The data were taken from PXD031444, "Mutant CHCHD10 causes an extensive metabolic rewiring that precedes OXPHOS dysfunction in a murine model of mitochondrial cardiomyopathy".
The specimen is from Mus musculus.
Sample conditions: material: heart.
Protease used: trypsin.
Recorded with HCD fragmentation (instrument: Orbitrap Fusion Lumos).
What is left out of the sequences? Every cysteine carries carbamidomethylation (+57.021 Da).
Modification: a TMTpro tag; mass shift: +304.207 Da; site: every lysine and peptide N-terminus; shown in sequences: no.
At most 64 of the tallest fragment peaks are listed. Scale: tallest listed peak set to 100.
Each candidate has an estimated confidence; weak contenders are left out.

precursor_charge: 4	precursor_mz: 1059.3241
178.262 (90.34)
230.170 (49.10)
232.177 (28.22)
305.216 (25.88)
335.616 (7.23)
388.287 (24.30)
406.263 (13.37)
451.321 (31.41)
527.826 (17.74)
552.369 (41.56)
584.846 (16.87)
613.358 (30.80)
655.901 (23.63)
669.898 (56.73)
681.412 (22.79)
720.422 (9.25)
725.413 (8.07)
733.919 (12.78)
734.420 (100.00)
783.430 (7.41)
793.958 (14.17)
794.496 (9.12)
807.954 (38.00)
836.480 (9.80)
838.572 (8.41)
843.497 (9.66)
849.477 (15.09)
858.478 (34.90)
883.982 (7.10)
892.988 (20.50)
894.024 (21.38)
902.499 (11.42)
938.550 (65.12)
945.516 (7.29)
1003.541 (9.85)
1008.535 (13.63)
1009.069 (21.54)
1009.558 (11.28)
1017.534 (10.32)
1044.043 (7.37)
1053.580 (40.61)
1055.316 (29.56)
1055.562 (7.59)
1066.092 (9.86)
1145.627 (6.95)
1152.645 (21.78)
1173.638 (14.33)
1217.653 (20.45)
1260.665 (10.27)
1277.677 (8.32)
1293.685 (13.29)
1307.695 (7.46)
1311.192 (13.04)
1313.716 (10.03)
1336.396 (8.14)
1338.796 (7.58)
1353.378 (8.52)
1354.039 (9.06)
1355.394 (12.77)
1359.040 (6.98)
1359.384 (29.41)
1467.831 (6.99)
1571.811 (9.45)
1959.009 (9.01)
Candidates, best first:
- TKSENGLEFTSSGSANTETTKVNGSLETK 0.99
Precursor error: -2.0 ppm
Matched intensity: 47%
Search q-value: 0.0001
Source protein: Non-selective voltage-gated ion channel VDAC1 (Vdac1, Q60932)
Species: Mus musculus
Order not shown by the fragments: S3-E4, G13-S14, A15-N23, G24-S25
What each peak is: y_1 = 451.32; y_2 = 552.37; y_3 = 681.41; y_4 = 794.50; y_6 = 938.55; b_1 = 406.26; b_2 = 838.57; b_4(2+) = 527.83; b_5(2+) = 584.85; b_6(2+) = 613.36; b_7 = 1338.80; b_7(2+) = 669.90; b_8 = 1467.83; b_8(2+) = 734.42; b_9(2+) = 807.95; b_10(2+) = 858.48; b_12(2+) = 945.52; b_14(2+) = 1017.53; b_8-H2O(2+) = 725.41; b_10-H2O(2+) = 849.48; b_11-H2O(2+) = 892.99; b_14-H2O(2+) = 1008.54; b_15-H2O(2+) = 1044.04; whole tag = 305.22